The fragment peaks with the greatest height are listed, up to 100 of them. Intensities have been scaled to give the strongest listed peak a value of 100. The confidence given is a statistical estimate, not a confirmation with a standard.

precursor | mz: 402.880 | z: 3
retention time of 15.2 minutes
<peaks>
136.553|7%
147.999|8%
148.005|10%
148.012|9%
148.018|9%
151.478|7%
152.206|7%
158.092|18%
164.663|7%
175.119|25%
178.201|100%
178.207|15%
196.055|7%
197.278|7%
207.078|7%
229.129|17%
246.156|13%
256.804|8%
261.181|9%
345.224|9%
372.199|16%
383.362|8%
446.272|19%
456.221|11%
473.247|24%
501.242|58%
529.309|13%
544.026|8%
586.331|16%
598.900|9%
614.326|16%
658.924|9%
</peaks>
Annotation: 158.092 is b3^2 | 175.119 is y1 | 229.129 is y2-17 | 246.156 is y2 | 345.224 is y3 | 372.199 is b4 | 446.272 is y4 | 473.247 is a5 | 501.242 is b5 | 529.309 is y5-64 | 586.331 is a6 | 614.326 is b6
Putative peptide: RASGELM[+15.9949]TVAR
Reliability: confident, 99%
Mods: oxidation on M7
Protein's organism: Mus musculus

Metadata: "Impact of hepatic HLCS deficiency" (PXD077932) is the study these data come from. The analysed material came from Mus musculus. Sample conditions: run type: fraction series; material: liver; genotype: Hlcs floxed; time: 24 h fasted; tmt mix: eGFP-injected control and iCre-injected Hlcs liver knockout; fraction: 6. Digestion was done with trypsin. Tandem mass spectra were obtained on Orbitrap Fusion Lumos by means of HCD fragmentation.